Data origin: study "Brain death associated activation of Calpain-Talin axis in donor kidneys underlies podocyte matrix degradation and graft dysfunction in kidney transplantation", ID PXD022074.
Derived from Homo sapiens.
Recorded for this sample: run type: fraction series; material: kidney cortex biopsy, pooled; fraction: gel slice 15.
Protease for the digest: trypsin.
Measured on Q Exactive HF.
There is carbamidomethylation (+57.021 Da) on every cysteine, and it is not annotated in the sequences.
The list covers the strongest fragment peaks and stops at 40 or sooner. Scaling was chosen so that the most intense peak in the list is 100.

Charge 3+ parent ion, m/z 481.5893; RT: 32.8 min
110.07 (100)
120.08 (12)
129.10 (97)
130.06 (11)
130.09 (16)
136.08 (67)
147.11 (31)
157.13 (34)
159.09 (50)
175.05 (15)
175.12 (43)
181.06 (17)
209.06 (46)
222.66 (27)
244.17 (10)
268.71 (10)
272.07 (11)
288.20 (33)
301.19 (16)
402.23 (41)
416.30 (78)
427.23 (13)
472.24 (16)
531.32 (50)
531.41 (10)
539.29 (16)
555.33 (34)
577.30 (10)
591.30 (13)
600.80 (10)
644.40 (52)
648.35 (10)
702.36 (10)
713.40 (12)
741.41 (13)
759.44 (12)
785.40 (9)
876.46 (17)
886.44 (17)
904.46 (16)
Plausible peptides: {"ERIVGWYHTGPK": 0.99}
Mods: none | Error: -0.4 ppm | Explained intensity: 50% | Bonds covered: 7 of 11 | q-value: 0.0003 | Source protein: 26S proteasome non-ATPase regulatory subunit 7 (PSMD7, P51665) | Residues: 89-100 | Observed mass: 1441.746 Da | Residues the ladder does not order: E1-G5
Fragment ions:
110.07 (100) immonium H
120.08 (12) unassigned
129.10 (97) y1-H2O
130.06 (11) unassigned
130.09 (16) y1-NH3
136.08 (67) immonium Y
147.11 (31) y1
157.13 (34) unassigned
159.09 (50) immonium W
175.05 (15) unassigned
175.12 (43) unassigned
181.06 (17) unassigned
209.06 (46) unassigned
222.66 (27) unassigned
244.17 (10) y2
268.71 (10) unassigned
272.07 (11) unassigned
288.20 (33) unassigned
301.19 (16) y3
402.23 (41) y4
416.30 (78) unassigned
427.23 (13) unassigned
472.24 (16) unassigned
531.32 (50) unassigned
531.41 (10) unassigned
539.29 (16) y5
555.33 (34) b5
577.30 (10) unassigned
591.30 (13) b10-H2O^2
600.80 (10) unassigned
644.40 (52) unassigned
648.35 (10) y11-H2O^2
702.36 (10) y6
713.40 (12) unassigned
741.41 (13) b6
759.44 (12) unassigned
785.40 (9) unassigned
876.46 (17) unassigned
886.44 (17) b7-H2O
904.46 (16) b7